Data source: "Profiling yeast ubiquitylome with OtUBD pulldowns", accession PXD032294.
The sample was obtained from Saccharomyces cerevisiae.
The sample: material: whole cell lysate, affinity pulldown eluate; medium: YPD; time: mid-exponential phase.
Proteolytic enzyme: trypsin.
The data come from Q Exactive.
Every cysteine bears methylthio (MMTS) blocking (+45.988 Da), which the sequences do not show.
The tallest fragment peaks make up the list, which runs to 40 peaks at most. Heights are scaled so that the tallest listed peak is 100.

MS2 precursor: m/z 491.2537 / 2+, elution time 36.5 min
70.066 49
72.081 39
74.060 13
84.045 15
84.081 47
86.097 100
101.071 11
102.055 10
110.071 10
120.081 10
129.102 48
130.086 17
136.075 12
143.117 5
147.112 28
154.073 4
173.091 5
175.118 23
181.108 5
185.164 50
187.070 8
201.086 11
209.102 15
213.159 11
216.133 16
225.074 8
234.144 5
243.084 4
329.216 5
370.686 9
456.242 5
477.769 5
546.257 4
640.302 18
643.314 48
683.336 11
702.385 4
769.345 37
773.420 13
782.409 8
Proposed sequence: VIENTYSR
Confidence: firm
PTMs: none | Chemical formula: C42H68N12O15 | Theoretical neutral mass: 980.4927 Da | Mass error: +0.1 ppm | Explained intensity: 45% | Bonds covered: 4 of 7 | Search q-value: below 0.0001 | Protein match: DNA replication fork-blocking protein FOB1 (FOB1, O13329) | Neutral mass: 980.493 Da | Order taken from the database: V1-I2, T5-S7
What each peak is: immonium L/I 86.097, a2 185.164, immonium V 72.081, y6 769.345, y1 175.118, y5 640.302, immonium E-H2O 84.045, immonium T 74.060, immonium Y 136.075, b2 213.159, immonium E 102.055, b4 456.242